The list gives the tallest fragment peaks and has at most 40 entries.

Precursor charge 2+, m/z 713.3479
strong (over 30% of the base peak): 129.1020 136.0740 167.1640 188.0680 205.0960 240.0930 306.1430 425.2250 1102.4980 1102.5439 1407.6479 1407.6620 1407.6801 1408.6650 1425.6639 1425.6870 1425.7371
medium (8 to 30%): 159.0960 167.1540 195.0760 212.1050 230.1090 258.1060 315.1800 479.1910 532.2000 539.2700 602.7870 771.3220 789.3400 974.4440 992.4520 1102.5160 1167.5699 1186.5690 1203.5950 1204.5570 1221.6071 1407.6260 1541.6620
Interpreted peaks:
mz,ion
205.10,y1
306.14,y2
258.11,b2
992.45,b7
1221.61,b9
240.09,b2-H2O
532.20,b4-H2O
789.34,b6-NH3
974.44,b7-H2O
1102.54,b8-H2O
1203.60,b9-H2O
1204.56,b9-NH3
602.79,b9-NH3^2
230.11,a2
1425.66,precursor
136.07,imm(Y)
Call: QEYEKQWKTW (highly likely, 90%)
Modifications: none
Elemental formula: C67H92N16O19
Theoretical neutral mass: 1424.6725 Da
Source protein: YLP motif-containing protein 1 (YLPM1, P49750)
Neutral mass: 1424.681 Da
Residues the ladder does not order: Q1-E2, Y3-W7

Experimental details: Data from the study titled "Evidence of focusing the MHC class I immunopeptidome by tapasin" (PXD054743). The sample originates from Homo sapiens. Sample conditions: strain: LCL 721.220; material: B-lymphoblast cell line; genotype: HLA-B*44:02 with tapasin; extract: MHC class I immunoaffinity purified peptides, acid eluted; fraction: 6. There was no protease digestion in this experiment. Instrument of acquisition: TripleTOF 5600.